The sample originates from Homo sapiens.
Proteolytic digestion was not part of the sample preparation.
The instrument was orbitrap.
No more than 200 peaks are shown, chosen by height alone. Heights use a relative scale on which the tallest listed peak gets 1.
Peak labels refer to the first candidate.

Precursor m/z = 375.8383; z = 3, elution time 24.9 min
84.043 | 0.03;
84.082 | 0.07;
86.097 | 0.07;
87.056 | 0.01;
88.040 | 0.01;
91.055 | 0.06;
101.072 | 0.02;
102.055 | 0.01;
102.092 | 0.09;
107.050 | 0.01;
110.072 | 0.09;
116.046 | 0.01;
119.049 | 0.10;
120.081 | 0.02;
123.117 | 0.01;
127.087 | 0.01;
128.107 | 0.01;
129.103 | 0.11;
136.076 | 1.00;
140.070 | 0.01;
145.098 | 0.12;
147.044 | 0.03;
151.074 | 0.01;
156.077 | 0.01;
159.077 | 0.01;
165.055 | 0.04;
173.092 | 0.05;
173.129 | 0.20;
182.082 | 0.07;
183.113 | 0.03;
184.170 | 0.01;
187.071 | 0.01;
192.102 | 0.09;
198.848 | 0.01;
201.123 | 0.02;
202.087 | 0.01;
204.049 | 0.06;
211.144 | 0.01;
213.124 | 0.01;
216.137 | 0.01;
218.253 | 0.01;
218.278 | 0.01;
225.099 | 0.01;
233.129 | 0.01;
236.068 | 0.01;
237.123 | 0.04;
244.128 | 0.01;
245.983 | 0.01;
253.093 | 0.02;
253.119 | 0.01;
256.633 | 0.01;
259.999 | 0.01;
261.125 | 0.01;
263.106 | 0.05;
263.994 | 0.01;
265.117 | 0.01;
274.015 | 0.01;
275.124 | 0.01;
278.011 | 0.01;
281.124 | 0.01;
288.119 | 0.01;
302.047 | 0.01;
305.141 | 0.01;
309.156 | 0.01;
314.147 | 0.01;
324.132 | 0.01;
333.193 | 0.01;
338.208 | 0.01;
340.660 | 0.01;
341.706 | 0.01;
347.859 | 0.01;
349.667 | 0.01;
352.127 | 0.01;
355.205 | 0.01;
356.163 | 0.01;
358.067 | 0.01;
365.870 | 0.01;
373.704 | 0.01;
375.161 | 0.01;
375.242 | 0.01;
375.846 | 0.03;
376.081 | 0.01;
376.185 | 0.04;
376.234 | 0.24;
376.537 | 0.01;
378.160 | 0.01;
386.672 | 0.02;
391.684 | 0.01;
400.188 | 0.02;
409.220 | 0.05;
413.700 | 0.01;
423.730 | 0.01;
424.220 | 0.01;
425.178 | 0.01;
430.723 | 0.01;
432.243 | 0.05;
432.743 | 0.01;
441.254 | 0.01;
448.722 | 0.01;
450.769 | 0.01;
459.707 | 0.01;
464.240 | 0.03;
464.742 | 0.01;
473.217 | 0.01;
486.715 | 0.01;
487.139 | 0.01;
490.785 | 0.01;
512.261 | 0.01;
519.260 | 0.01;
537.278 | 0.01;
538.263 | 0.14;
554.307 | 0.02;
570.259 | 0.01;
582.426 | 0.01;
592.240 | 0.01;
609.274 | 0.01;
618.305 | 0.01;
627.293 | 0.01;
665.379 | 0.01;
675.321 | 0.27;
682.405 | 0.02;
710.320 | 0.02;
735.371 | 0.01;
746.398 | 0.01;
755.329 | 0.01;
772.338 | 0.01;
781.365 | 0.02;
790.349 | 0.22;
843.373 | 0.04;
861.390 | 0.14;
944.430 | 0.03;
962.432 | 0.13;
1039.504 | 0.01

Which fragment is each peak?
mz,ion
182.08,y1
253.12,y2
409.22,y3
538.26,y4
675.32,y5
790.35,y6
861.39,y7
962.43,y8
265.12,b2
944.43,b8
261.13,y4-NH3^2
772.34,y6-H2O
386.67,y6-H2O^2
843.37,y7-H2O
237.12,a2
145.10,int. TA-CO
159.08,int. AD-CO
173.09,int. TA
187.07,int. AD
225.10,int. DH-CO
253.09,int. DH
288.12,int. TAD
324.13,int. ADH
425.18,int. TADH
88.04,immonium D
102.06,immonium E
110.07,immonium H
136.08,immonium Y

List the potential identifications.
YTADHERAY - 0.99

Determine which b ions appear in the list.
b2 and b8.

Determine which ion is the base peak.
The peak at m/z 136.076 is immonium Y: the immonium ion of tyrosine.

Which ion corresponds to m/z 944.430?
m/z 944.430: b8, the first 8 residues (YTADHERA), charge 1+.